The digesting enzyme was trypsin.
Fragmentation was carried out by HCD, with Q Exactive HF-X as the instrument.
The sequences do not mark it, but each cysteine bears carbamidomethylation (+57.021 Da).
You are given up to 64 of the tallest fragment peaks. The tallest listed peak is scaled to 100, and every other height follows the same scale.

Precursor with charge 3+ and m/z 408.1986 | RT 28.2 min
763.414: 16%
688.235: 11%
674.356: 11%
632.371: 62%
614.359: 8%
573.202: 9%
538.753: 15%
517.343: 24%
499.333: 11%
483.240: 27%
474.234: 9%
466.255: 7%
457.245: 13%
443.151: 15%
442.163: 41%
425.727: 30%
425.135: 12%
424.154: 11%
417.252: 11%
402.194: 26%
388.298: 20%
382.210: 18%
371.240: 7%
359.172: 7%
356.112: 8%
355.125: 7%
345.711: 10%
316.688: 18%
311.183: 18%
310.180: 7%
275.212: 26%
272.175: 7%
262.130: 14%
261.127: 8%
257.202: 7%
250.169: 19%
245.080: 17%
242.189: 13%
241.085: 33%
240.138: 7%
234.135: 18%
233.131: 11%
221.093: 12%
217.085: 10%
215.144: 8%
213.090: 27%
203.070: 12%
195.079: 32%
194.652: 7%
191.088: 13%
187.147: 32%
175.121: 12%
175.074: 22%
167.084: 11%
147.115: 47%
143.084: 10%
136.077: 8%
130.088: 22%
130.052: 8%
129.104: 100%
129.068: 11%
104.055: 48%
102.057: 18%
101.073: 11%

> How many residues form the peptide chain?
Number of residues: 10.

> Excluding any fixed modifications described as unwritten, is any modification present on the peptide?
Nope.

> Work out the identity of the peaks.
y1 +K: 147.115
y2 +K: 275.212
y3 +L: 388.298
y3++: 194.652
y4 +E: 517.343
y5 +D: 632.371
y5++: 316.688
y6 +M: 763.414
y6++: 382.210
y7++ +S: 425.727
y8++ +D: 483.240
y1-H2O: 129.104
y1-NH3: 130.088
y2-H2O: 257.202
y4-H2O: 499.333
y4-H2O++: 250.169
y5-H2O: 614.359
y8-H2O++: 474.234
y9-H2O++: 538.753
b2-NH3: 241.085
b3-NH3: 356.112
b4-H2O: 442.163
b4-NH3: 443.151
b5-H2O: 573.202
b6-H2O: 688.235
a1: 101.073
p-H2O+++: 402.194
internal DS-CO: 175.074
internal DS: 203.070
internal ED-CO: 217.085
internal LK: 242.189
internal ED: 245.080
immonium E: 102.057
immonium M: 104.055

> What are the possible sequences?
QEDSMDELKK 99%

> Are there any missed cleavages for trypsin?
The sequence shows 1: after K9.

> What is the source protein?
Siderophore ABC transporter substrate-binding protein (MX635_06265, A0AAW8R9H3, Carnobacterium divergens), residues 126 to 135; it is shared, with other genes numbering 1.